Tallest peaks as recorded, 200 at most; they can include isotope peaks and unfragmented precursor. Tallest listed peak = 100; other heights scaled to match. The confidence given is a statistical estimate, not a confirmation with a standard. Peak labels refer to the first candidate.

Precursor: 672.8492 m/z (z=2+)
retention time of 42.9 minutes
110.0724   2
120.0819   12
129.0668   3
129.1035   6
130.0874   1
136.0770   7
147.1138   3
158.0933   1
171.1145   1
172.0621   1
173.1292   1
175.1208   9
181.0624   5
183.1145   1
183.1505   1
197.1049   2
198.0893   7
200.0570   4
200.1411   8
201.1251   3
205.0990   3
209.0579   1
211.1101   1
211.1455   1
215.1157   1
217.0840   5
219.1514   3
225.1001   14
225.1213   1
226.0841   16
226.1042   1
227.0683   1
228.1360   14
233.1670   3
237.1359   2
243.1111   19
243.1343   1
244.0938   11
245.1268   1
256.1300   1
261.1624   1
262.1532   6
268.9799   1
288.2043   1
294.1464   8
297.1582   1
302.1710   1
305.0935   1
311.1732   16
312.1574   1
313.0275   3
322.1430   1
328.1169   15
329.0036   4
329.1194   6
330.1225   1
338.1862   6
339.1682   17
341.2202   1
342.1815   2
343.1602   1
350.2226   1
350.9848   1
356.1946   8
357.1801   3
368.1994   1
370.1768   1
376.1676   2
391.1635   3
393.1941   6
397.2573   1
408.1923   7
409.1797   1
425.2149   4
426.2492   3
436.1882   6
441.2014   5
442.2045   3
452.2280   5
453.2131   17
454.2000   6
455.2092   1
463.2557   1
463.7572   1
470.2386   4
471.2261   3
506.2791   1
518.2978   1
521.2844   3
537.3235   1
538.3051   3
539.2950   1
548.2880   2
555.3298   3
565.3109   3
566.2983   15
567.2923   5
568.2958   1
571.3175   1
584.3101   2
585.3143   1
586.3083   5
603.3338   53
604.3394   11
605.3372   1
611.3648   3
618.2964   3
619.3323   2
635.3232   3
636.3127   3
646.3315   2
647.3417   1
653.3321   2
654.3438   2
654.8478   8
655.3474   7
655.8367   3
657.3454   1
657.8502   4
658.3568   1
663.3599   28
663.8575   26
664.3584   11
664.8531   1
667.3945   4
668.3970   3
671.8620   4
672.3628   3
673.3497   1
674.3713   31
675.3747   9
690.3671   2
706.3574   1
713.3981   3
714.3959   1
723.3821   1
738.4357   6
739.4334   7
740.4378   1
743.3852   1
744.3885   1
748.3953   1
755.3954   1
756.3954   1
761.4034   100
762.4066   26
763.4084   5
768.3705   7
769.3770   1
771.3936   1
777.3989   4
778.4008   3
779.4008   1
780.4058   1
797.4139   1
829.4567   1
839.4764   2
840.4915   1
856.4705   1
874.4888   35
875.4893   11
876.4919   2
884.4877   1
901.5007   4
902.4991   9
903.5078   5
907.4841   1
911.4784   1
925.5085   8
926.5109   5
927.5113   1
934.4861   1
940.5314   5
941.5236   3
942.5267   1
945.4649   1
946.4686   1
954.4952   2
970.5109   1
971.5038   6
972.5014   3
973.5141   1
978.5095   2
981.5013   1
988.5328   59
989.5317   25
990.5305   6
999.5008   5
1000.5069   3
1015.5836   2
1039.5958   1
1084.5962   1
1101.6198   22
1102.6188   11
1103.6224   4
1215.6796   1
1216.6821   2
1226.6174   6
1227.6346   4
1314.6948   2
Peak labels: 175.12 (y1 +R); 262.15 (y2 +S); 393.19 (y3 +M); 506.28 (y4 +I); 603.33 (y5 +P); 761.40 (y7 +SA); 874.49 (y8 +L); 988.53 (y9 +N); 1101.62 (y10 +I); 243.11 (b2 +QN); 356.19 (b3 +I); 470.24 (b4 +N); 158.09 (y1-NH3); 245.13 (y2-NH3); 376.17 (y3-NH3); 586.31 (y5-NH3); 657.35 (y6-NH3); 856.47 (y8-H2O); 971.50 (y9-NH3); 1084.60 (y10-NH3); 225.10 (b2-H2O); 226.08 (b2-NH3); 338.19 (b3-H2O); 339.17 (b3-NH3); 452.23 (b4-H2O); 453.21 (b4-NH3); 565.31 (b5-H2O); 566.30 (b5-NH3); 653.33 (b6-NH3); 723.38 (b7-H2O); 215.12 (a2); 663.36 (precursor-H2O 2+); 672.36 (precursor 2+); 173.13 (LS-CO internal); 183.11 (LS-H2O internal); 183.15 (PI-CO internal); 200.14 (NI-CO internal); 201.13 (LS internal); 211.15 (PI internal); 228.14 (NI internal); 256.13 (SAP internal); 341.22 (INL internal); 342.18 (NIN internal); 226.10 (b2-H2O isotope); 604.34 (y5 isotope); 605.34 (y5 2nd isotope); 663.86 (precursor-H2O 2+ isotope); 664.36 (precursor-H2O 2+ 2nd isotope); 762.41 (y7 isotope); 763.41 (y7 2nd isotope); 875.49 (y8 isotope); 876.49 (y8 2nd isotope); 972.50 (y9-NH3 isotope); 989.53 (y9 isotope); 990.53 (y9 2nd isotope); 1102.62 (y10 isotope); 1103.62 (y10 2nd isotope)
Putative peptide: QNINLSAPIMSR isolated at M+1
Confidence in the match: 0.90
Modified residues: none
Chemical formula: C56H98N18O18S
Bonds covered: 9 of 11
Protein: DNA replication licensing factor MCM6 (MCM6, Q14566)
Protein positions: 518-529
Measured neutral mass: 1343.684 Da (M+1 peak)

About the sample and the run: This one is from Homo sapiens. enzyme=trypsin. Fragmentation = HCD.